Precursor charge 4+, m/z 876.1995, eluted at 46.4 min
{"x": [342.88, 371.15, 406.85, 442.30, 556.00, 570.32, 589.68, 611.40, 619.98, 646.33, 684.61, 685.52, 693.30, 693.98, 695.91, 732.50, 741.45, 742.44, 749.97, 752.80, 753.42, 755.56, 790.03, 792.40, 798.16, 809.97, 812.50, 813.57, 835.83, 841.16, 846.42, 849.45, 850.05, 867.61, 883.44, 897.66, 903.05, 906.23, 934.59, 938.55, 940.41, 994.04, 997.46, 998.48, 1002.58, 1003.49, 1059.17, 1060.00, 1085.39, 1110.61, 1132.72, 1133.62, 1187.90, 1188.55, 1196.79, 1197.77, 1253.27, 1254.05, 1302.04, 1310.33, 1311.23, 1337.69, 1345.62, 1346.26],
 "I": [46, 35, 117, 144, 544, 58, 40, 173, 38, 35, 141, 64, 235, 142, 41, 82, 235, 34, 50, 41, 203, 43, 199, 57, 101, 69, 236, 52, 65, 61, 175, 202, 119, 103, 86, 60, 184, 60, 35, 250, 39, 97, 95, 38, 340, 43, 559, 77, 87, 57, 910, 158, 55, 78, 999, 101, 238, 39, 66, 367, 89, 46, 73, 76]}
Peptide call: [TMT6plex]-LVQGGGAANLQFIQALLDSEEENDRAWDGR
ID confidence: 99%
Alternative assignments: none close
Mods: a TMT 6/10/11-plex tag on the N-terminus
Molecular formula: C148[13C]4H238N43[15N]O51
Calculated mass: 3500.7487 Da
Share of listed intensity explained: 71%
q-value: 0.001
Assignments: 406.85 -> b7^2; 442.30 -> b2; 556.00 -> b10^2; 570.32 -> b3; 684.61 -> b5; 685.52 -> b5 M+1; 732.50 -> y12^2; 741.45 -> b6; 755.56 -> y19^3; 790.03 -> y13^2; 798.16 -> y20^3; 812.50 -> b7; 813.57 -> b7 M+1; 846.42 -> y14^2; 849.45 -> b15^2; 883.44 -> b8; 903.05 -> y15^2; 906.23 -> b16^2; 938.55 -> y16^2; 997.46 -> b9; 998.48 -> b9 M+1; 1002.58 -> y17^2; 1059.17 -> y18^2; 1110.61 -> b10; 1132.72 -> y19^2; 1196.79 -> y20^2; 1253.27 -> y21^2; 1310.33 -> y22^2; 1345.62 -> y23^2

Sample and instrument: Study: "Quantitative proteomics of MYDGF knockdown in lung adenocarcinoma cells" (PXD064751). The sample material stems from Homo sapiens. The protease here was trypsin. Recorded with CID fragmentation (instrument: Orbitrap Fusion Lumos). The fragment scans are low resolution (about ±0.5 m/z).